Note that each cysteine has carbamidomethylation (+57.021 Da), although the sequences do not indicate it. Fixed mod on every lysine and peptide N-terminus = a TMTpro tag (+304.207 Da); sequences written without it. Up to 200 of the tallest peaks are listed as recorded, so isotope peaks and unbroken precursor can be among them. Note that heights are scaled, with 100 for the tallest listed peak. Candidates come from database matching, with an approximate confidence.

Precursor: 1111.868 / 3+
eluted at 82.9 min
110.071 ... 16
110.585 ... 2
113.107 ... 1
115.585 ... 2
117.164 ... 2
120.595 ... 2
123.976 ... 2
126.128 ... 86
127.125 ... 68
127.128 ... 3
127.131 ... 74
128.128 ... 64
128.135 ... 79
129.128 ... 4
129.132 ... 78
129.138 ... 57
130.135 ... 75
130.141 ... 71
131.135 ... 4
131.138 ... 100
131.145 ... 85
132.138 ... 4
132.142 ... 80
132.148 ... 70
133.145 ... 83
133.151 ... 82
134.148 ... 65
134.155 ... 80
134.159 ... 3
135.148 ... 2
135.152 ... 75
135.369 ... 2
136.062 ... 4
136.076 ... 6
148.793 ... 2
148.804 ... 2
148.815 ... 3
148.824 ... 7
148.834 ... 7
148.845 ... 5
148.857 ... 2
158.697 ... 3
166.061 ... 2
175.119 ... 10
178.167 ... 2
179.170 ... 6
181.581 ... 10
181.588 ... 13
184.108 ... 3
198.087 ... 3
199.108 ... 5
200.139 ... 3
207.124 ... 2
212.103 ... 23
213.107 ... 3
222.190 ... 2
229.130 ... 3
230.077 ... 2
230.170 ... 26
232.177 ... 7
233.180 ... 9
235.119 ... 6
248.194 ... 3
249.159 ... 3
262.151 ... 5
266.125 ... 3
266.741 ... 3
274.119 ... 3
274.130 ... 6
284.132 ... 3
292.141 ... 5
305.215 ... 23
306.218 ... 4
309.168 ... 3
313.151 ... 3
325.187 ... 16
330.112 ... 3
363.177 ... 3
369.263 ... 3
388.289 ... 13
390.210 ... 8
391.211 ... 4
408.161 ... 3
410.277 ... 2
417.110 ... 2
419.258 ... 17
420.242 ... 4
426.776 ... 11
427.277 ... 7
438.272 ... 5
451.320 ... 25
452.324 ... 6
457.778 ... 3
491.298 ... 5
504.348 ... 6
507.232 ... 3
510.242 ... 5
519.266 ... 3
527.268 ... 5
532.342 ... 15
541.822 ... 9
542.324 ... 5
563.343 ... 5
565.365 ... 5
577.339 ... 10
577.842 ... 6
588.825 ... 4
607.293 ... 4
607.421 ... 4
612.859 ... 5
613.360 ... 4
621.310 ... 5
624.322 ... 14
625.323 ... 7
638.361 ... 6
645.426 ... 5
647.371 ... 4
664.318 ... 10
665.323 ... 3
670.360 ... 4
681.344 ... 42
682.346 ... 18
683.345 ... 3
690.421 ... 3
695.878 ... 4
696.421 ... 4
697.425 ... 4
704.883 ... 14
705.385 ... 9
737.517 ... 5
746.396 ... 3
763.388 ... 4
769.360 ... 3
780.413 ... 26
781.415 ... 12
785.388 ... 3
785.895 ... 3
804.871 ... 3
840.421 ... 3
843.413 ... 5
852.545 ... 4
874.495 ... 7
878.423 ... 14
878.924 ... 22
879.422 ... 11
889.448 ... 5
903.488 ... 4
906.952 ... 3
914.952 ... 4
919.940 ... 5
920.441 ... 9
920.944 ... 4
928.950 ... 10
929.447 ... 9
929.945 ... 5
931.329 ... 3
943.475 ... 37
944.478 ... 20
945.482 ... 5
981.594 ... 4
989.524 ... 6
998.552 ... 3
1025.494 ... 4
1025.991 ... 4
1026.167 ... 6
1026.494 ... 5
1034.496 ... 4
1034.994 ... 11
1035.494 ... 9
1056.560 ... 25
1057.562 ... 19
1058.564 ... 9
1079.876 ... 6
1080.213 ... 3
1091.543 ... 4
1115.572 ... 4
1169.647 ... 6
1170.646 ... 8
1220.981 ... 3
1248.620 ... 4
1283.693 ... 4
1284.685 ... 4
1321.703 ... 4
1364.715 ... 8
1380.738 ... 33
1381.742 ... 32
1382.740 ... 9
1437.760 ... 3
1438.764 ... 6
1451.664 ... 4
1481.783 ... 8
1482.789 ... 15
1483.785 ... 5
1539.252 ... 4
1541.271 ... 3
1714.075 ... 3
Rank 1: KDETAAS[+79.9663]DCADTPNILYVGPHQSR
Match probability: 90%
Mods: phosphorylation on S7
Formula: C126[13C]14H224N35[15N]4O50PS
Calculated mass: 3332.5994 Da
Cleavages seen: 19 of 23
From protein: Polyadenylate-binding protein (PF3D7_1224300, Q8I5H4)
Residues whose order the peaks leave open: S7-D11
Peak identities:
mz,ion
110.071,imm(H)
126.128,reporter ion
127.125,reporter ion
127.128,reporter ion
127.131,reporter ion
128.128,reporter ion
128.135,reporter ion
129.128,reporter ion
129.132,reporter ion
129.138,reporter ion
130.135,reporter ion
130.141,reporter ion
131.135,reporter ion
131.138,reporter ion
131.145,reporter ion
132.138,reporter ion
132.142,reporter ion
132.148,reporter ion
133.145,reporter ion
133.151,reporter ion
134.148,reporter ion
134.155,reporter ion
134.159,reporter ion
135.148,reporter ion
135.152,reporter ion
136.076,imm(Y)
175.119,y1
262.151,y2
292.141,internal-GPH
305.215,cleaved tag
306.218,cleaved tag iso1
313.151,internal-TPN
325.187,internal-PNI
363.177,internal-PHQ
369.263,b1++
390.210,y3
391.211,internal-VGPH
426.776,b2++
427.277,b2++ iso1
438.272,internal-PNIL
491.298,b3++
510.242,y4-NH3
527.268,y4
541.822,b4++
542.324,b4++ iso1
577.339,b5++
577.842,b5++ iso1
607.293,y5-NH3
612.859,b6++
613.360,b6++ iso1
624.322,y5
625.323,y5 iso1
647.371,b7-H3PO4++
664.318,y6-NH3
665.323,y6-NH3 iso1
681.344,y6
682.346,y6 iso1
683.345,y6 iso2
704.883,b8-H3PO4++
705.385,b8-H3PO4++ iso1
737.517,b1
763.388,y7-NH3
780.413,y7
781.415,y7 iso1
852.545,b2
943.475,y8
944.478,y8 iso1
945.482,y8 iso2
981.594,b3
1056.560,y9
1057.562,y9 iso1
1058.564,y9 iso2
1169.647,y10
1283.693,y11
1380.738,y12
1381.742,y12 iso1
1382.740,y12 iso2
1481.783,y13

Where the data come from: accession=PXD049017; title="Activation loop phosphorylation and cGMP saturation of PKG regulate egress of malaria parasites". Sample species: Plasmodium falciparum 3D7. Proteolysis: trypsin. Run on Orbitrap Eclipse, fragmented with HCD.